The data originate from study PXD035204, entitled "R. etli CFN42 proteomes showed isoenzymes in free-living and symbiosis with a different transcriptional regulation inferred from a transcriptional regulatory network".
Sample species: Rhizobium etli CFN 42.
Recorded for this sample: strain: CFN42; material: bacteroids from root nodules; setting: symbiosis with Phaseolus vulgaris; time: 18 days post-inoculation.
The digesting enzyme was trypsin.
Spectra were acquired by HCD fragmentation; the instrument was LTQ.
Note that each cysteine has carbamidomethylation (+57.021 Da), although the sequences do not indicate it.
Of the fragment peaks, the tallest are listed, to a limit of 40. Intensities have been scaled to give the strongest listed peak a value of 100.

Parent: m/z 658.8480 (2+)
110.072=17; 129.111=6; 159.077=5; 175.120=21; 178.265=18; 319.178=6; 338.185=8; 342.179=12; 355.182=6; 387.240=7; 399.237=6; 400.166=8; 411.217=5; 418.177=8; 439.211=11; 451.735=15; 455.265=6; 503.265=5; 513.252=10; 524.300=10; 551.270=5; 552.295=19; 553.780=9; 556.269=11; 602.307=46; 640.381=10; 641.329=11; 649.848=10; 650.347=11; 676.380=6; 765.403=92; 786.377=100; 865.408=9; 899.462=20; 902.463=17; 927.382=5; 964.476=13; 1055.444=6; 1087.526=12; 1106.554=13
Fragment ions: y1 +R at 175.120; y8 at 765.403; y9 +H at 902.463; y9++ at 451.735; y11 +GF at 1106.554; y11++ at 553.780; y12++ +P at 602.307; b5 at 552.295; a5 at 524.300; parent-H2O++ at 649.848; int(PGFH) at 439.211; immonium H at 110.072; parent-H2O++ iso1 at 650.347
Call: LPGFHPGGNPAPR
Certainty: good
PTMs: none | Formula: C60H89N19O15 | From protein: Probable cytochrome-c protein (RHE_CH00981, Q2KBJ4)
Probable second peptide in the scan: TGAGMLPAQDAER [z=2] - b2 at 159.077; b5 at 418.177; y7 at 786.377; y8 at 899.462; y10 at 1087.526